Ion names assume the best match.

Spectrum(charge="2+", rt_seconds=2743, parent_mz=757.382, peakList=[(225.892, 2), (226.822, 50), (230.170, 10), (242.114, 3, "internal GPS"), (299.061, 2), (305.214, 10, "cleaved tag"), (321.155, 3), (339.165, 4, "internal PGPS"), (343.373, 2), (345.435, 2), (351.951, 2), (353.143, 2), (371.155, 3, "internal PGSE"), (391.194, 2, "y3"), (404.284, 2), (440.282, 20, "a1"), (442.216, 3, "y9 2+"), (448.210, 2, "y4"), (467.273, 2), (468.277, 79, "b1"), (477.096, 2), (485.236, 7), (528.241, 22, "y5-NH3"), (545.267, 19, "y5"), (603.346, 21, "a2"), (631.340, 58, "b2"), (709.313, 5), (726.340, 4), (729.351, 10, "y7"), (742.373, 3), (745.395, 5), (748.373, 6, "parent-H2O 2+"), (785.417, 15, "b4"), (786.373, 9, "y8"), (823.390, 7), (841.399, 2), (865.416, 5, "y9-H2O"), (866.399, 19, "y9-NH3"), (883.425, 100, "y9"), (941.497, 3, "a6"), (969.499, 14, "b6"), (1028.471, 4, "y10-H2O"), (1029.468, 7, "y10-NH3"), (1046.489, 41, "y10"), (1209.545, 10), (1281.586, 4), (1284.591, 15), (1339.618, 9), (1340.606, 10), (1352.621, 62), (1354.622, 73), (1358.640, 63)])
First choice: [+304.2071]-YYPGPSPGSER
Probability: 99%
Not ruled out: none close
Modifications: a TMTpro tag on the N-terminus; Molecular formula: C62[13C]7H101N15[15N]2O21; Calculated monoisotopic mass: 1512.7533 Da; Explained intensity: 57%; Cleavages seen: 7 of 10; Protein match: Murein peptide amidase A (B9G79_02330, A0A1Z3N4T6); Neutral mass: 1512.749 Da; Order not shown by the fragments: P5-S6, S9-R11

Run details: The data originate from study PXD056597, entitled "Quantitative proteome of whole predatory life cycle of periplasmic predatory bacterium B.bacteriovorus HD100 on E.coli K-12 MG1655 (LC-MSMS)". The sample is from Bdellovibrio bacteriovorus HD100. Sample details: strain: HD100 and K-12 MG1655; material: cell pellet; genotype: wild type; medium: Ca/HEPES buffer. Peptides were generated by digestion with trypsin. These spectra were measured on Orbitrap Fusion Lumos.